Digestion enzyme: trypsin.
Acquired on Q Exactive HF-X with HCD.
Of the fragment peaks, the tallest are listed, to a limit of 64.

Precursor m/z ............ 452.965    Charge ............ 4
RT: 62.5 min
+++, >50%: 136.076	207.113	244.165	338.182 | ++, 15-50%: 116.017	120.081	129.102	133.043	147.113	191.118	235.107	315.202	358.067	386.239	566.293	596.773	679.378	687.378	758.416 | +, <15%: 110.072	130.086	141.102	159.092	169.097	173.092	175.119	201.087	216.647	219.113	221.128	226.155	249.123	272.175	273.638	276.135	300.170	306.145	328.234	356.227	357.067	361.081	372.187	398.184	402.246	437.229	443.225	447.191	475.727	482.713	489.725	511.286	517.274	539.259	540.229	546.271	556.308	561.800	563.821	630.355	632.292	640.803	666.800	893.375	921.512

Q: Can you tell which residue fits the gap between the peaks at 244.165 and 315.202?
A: It works out to 71.037, which fits alanine (A) (residue mass 71.037).

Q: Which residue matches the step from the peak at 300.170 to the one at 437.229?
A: Here the gap is 137.059, a match for histidine (H) with its residue mass of 137.059.

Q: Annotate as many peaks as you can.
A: immonium H 110.07, y1-18 129.10, y1-17 130.09, immonium C(cam) 133.04, y1 147.11, immonium W 159.09, y2-18 226.16, y2 244.17, a2 272.18, y5^2 273.64, b2 300.17, y3 315.20, y4 386.24, b9^3 398.18, b3 437.23, b7^2 489.73, b8^2 539.26, y5 546.27, b9^2 596.77, b10^2 632.29

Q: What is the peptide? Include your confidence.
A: LWHLMHC[Carbamidomethyl]VDAC[Carbamidomethyl]AAPK
Confidence: near certain, 99%

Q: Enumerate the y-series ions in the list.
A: y1, y2, y3, y4 and y5.

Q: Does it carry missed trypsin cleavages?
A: Missed sites: 0.

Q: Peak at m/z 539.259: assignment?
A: The peak at m/z 539.259 is the ion b8^2, which here means the first 8 residues (LWHLMHCV), charge 2+.